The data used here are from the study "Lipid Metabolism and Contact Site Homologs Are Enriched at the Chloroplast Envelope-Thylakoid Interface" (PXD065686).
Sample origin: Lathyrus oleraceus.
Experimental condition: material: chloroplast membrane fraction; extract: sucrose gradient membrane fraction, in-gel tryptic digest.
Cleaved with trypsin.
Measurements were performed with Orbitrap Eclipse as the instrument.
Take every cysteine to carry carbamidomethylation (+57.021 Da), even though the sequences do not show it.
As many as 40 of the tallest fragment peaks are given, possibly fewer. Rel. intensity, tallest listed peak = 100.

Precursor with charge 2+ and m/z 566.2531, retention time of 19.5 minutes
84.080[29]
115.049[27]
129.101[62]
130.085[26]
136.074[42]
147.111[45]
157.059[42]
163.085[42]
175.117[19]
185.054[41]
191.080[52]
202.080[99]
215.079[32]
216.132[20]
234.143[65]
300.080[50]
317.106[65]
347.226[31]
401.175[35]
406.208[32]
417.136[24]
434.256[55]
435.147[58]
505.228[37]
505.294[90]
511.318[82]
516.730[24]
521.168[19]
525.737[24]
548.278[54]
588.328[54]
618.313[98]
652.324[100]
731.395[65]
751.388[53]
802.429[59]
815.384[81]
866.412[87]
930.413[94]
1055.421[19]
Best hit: SNDYM[Oxidation]ASLSK
Assignment confidence: 99%
Modifications: oxidation on M5; Molecular formula: C46H74N12O19S; Calculated monoisotopic mass: 1130.4914 Da; Bond coverage: 8 of 9; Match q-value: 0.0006; Source protein: Uncharacterized protein (KIW84_064100, A0A9D4WBP2); Residues: 236-245; Organism: Pisum sativum; Neutral mass: 1130.492 Da
Ion assignments:
- 84.080: immonium K-NH3
- 129.101: y1-H2O
- 130.085: y1-NH3
- 136.074: immonium Y
- 147.111: y1
- 185.054: b2-NH3
- 202.080: b2
- 216.132: y2-H2O
- 234.143: y2
- 300.080: b3-NH3
- 317.106: b3
- 347.226: y3
- 434.256: y4
- 505.294: y5
- 588.328: y6-CH4SO
- 652.324: y6
- 751.388: y7-CH4SO
- 815.384: y7
- 866.412: y8-CH4SO
- 930.413: y8